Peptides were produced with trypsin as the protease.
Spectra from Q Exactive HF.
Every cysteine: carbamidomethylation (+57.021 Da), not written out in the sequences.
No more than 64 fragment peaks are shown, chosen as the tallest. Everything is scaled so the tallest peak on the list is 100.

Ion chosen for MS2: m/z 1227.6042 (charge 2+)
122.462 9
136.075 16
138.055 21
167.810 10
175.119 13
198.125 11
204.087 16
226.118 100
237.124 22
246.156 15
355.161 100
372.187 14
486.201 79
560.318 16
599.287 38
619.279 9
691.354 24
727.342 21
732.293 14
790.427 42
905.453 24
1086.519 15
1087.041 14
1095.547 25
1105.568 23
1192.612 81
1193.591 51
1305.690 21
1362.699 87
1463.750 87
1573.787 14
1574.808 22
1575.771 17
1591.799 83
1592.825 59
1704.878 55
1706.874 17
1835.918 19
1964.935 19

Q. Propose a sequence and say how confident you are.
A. TYPQEMIQTGISSIDVMNSIAR
Posterior probability: 99%

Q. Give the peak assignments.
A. 226.118 = int. PQ; 355.161 = int. PQE; 1362.699 = y13; 1463.750 = y14; 1591.799 = y15; 1192.612 = y11; 486.201 = int. PQEM; 1704.878 = y16; 790.427 = y7; 599.287 = int. PQEMI; 1095.547 = y20++; 905.453 = y8; 691.354 = y6; 1105.568 = y10; 1574.808 = y15-NH3; 237.124 = a2; 1305.690 = y12; 727.342 = int. PQEMIQ; 1835.918 = y17; 560.318 = y5; 136.075 = imm(Y); 246.156 = y2; 1087.041 = y20-NH3++; 1573.787 = y15-H2O; 732.293 = b6-H2O; 175.119 = y1; 198.125 = int. PQ-CO; 619.279 = b5